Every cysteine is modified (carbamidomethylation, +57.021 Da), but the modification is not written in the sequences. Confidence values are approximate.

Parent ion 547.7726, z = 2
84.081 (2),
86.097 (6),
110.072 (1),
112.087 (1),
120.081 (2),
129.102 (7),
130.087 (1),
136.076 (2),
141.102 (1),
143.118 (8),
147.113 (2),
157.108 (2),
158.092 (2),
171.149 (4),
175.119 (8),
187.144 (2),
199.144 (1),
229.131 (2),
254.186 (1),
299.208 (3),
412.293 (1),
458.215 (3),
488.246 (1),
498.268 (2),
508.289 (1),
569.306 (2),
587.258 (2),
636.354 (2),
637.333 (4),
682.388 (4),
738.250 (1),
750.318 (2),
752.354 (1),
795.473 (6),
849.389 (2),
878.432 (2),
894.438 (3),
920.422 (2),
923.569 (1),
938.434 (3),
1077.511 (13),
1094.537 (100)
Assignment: RWDEYVAR [99%]
Mods: none | Molecular formula: C49H71N15O14 | Theoretical neutral mass: 1093.5305 Da | Precursor mass error: +0.1 ppm | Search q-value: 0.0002 | Protein: Lysozyme (NEMVEDRAFT_v1g242983, A7S5E7) | Protein positions: 90-97 | Taxon: Nematostella vectensis | Order taken from the database: none
Peak annotations: imm. R-NH3 112.087, imm. Y 136.076, y1-H2O 157.108, y1-NH3 158.092, y1 175.119, y2-NH3 229.131, b3 458.215, y4 508.289, b4 587.258, y5 637.333, b5 750.318, y6 752.354, b6 849.389, b7 920.422, y7 938.434, prec 1094.537

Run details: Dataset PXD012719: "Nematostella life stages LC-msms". Species of origin: Nematostella vectensis. Protein digestion was performed with trypsin. Note that the instrument was Q Exactive. The peak lists were processed by MaxQuant, which moves fragments of known charge to their 1+ m/z.